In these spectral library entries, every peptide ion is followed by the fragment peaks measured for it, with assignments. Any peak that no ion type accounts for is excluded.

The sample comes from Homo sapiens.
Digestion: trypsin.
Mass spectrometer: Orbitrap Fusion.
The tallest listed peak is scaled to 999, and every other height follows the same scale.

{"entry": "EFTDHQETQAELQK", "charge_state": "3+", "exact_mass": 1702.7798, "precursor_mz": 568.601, "peak_list": [
  {"mz": 588.338, "intensity": 999, "annotation": "y_5"},
  {"mz": 129.102, "intensity": 608, "annotation": "y_1-H2O"},
  {"mz": 869.348, "intensity": 485, "annotation": "b_7-H2O"},
  {"mz": 699.376, "intensity": 477, "annotation": "y_6-NH3"},
  {"mz": 249.124, "intensity": 406, "annotation": "a_2"},
  {"mz": 716.400, "intensity": 384, "annotation": "y_6"},
  {"mz": 147.113, "intensity": 363, "annotation": "y_1"},
  {"mz": 740.305, "intensity": 352, "annotation": "b_6-H2O"},
  {"mz": 388.257, "intensity": 346, "annotation": "y_3"},
  {"mz": 120.081, "intensity": 337, "annotation": "immonium F"},
  {"mz": 714.344, "intensity": 298, "annotation": "y_12++"},
  {"mz": 517.299, "intensity": 255, "annotation": "y_4"},
  {"mz": 612.248, "intensity": 251, "annotation": "b_5-H2O"},
  {"mz": 817.443, "intensity": 249, "annotation": "y_7"},
  {"mz": 110.071, "intensity": 238, "annotation": "immonium H"},
  {"mz": 258.146, "intensity": 208, "annotation": "y_2-NH3"},
  {"mz": 259.108, "intensity": 205, "annotation": "b_2-H2O"},
  {"mz": 275.172, "intensity": 184, "annotation": "y_2"},
  {"mz": 946.492, "intensity": 172, "annotation": "y_8"},
  {"mz": 606.305, "intensity": 169, "annotation": "y_10++"},
  {"mz": 130.086, "intensity": 165, "annotation": "y_1-NH3"},
  {"mz": 970.403, "intensity": 133, "annotation": "b_8-H2O"},
  {"mz": 499.293, "intensity": 116, "annotation": "y_4-H2O"},
  {"mz": 360.159, "intensity": 109, "annotation": "b_3-H2O"},
  {"mz": 442.231, "intensity": 109, "annotation": "internal QAEL"}
]}
Conf.: almost certain

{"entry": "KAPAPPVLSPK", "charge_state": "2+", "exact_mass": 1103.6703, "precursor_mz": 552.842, "peak_list": [
  {"mz": 737.459, "intensity": 999, "annotation": "y_7"},
  {"mz": 369.234, "intensity": 859, "annotation": "y_7++"},
  {"mz": 129.103, "intensity": 811, "annotation": "y_1-H2O"},
  {"mz": 169.098, "intensity": 340, "annotation": "internal AP"},
  {"mz": 905.550, "intensity": 294, "annotation": "y_9"},
  {"mz": 244.167, "intensity": 270, "annotation": "y_2"},
  {"mz": 640.412, "intensity": 232, "annotation": "y_6"},
  {"mz": 141.103, "intensity": 221, "annotation": "internal AP-CO"},
  {"mz": 494.302, "intensity": 165, "annotation": "internal PPVLS"},
  {"mz": 407.266, "intensity": 140, "annotation": "internal PPVL"},
  {"mz": 147.114, "intensity": 139, "annotation": "y_1"},
  {"mz": 200.139, "intensity": 123, "annotation": "b_2"}
]}
Conf.: almost certain